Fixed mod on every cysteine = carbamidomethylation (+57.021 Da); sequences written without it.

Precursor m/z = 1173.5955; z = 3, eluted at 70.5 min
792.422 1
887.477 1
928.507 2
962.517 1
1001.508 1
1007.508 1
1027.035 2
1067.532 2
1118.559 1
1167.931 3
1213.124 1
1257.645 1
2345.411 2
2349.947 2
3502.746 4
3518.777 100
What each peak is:
3518.777: precursor
1167.931: precursor-NH3(3+)
1067.532: y20(2+)
792.422: y8
887.477: b9
962.517: b19(2+)
1007.508: y10
Candidate sequences:
- AKATSVTIDPSNVTPEQLAQFNQAQSGVSSSLSR (confidence 60%)

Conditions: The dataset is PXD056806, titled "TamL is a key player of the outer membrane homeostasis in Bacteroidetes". Origin (species): Flavobacterium johnsoniae. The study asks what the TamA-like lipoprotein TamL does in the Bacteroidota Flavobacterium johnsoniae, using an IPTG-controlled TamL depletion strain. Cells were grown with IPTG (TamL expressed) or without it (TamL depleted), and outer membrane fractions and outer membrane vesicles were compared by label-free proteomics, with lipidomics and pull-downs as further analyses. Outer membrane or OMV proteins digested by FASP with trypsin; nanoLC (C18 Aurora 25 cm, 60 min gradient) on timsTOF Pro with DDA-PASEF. Sample details: medium: CYE medium. Protein digestion was performed with trypsin. The data come from timsTOF Pro.